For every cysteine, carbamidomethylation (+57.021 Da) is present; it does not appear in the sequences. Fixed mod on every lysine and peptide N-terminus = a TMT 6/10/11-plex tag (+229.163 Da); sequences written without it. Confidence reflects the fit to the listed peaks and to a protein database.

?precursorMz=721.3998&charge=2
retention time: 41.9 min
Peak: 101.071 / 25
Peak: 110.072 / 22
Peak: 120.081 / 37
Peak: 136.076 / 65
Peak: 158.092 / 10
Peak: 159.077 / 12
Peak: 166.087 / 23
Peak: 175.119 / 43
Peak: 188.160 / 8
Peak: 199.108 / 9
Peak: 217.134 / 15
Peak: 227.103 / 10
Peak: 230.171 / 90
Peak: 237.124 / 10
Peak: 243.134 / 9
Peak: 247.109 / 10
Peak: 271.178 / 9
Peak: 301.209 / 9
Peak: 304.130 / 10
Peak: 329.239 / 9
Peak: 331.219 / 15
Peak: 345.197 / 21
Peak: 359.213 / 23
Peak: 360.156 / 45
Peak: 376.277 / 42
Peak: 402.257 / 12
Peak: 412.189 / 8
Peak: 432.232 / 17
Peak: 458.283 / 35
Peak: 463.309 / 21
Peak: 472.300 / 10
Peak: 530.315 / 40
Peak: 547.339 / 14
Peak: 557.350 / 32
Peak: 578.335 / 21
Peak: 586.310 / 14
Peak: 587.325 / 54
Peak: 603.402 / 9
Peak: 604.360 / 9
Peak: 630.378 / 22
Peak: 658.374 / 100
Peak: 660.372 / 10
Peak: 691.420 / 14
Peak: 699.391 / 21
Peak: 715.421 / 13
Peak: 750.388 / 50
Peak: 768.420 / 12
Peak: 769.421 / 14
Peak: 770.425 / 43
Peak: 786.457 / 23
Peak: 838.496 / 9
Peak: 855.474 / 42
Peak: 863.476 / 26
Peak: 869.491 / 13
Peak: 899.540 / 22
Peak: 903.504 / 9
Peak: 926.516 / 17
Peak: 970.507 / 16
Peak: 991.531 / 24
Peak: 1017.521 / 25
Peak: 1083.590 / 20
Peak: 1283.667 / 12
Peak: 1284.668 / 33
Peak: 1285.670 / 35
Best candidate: EIDYIQYLR 99%
PTMs: only the fixed ones
Chemical formula: C64[13C]4H105N14[15N]O19
Monoisotopic mass: 1440.7816 Da
Cleavages seen: 7 of 8
From protein: Olfactomedin-like protein 1 (OLFML1, Q6UWY5)
Species: Homo sapiens
Interpreted peaks:
Peak: 101.071 / 25 <immonium Q>
Peak: 110.072 / 22 <none>
Peak: 120.081 / 37 <none>
Peak: 136.076 / 65 <immonium Y>
Peak: 158.092 / 10 <y1-NH3>
Peak: 159.077 / 12 <none>
Peak: 166.087 / 23 <none>
Peak: 175.119 / 43 <y1>
Peak: 188.160 / 8 <none>
Peak: 199.108 / 9 <none>
Peak: 217.134 / 15 <none>
Peak: 227.103 / 10 <none>
Peak: 230.171 / 90 <cleaved tag>
Peak: 237.124 / 10 <none>
Peak: 243.134 / 9 <none>
Peak: 247.109 / 10 <none>
Peak: 271.178 / 9 <y2-NH3>
Peak: 301.209 / 9 <none>
Peak: 304.130 / 10 <none>
Peak: 329.239 / 9 <none>
Peak: 331.219 / 15 <a1>
Peak: 345.197 / 21 <none>
Peak: 359.213 / 23 <b1>
Peak: 360.156 / 45 <none>
Peak: 376.277 / 42 <none>
Peak: 402.257 / 12 <none>
Peak: 412.189 / 8 <none>
Peak: 432.232 / 17 <none>
Peak: 458.283 / 35 <none>
Peak: 463.309 / 21 <none>
Peak: 472.300 / 10 <b2>
Peak: 530.315 / 40 <none>
Peak: 547.339 / 14 <none>
Peak: 557.350 / 32 <none>
Peak: 578.335 / 21 <none>
Peak: 586.310 / 14 <none>
Peak: 587.325 / 54 <b3>
Peak: 603.402 / 9 <none>
Peak: 604.360 / 9 <none>
Peak: 630.378 / 22 <none>
Peak: 658.374 / 100 <none>
Peak: 660.372 / 10 <none>
Peak: 691.420 / 14 <none>
Peak: 699.391 / 21 <none>
Peak: 715.421 / 13 <none>
Peak: 750.388 / 50 <b4>
Peak: 768.420 / 12 <none>
Peak: 769.421 / 14 <none>
Peak: 770.425 / 43 <none>
Peak: 786.457 / 23 <none>
Peak: 838.496 / 9 <none>
Peak: 855.474 / 42 <y6>
Peak: 863.476 / 26 <b5>
Peak: 869.491 / 13 <none>
Peak: 899.540 / 22 <none>
Peak: 903.504 / 9 <none>
Peak: 926.516 / 17 <none>
Peak: 970.507 / 16 <y7>
Peak: 991.531 / 24 <b6>
Peak: 1017.521 / 25 <none>
Peak: 1083.590 / 20 <y8>
Peak: 1283.667 / 12 <none>
Peak: 1284.668 / 33 <none>
Peak: 1285.670 / 35 <none>

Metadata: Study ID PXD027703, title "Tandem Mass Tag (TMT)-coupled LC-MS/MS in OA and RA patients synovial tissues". The sample was prepared from Homo sapiens. Synovial tissue lysed in SDT buffer (SDS, Tris, DTT), trypsin digestion, TMT labelling, high pH reversed-phase fractionation into fractions, LC-MS/MS on Q Exactive. Recorded for this sample: run type: fraction series; material: synovial tissue; mixed groups: rheumatoid arthritis pools and osteoarthritis pools; extract: high pH reversed-phase peptide fraction. Protease used: trypsin. Acquisition details: instrument Q Exactive, fragmentation HCD.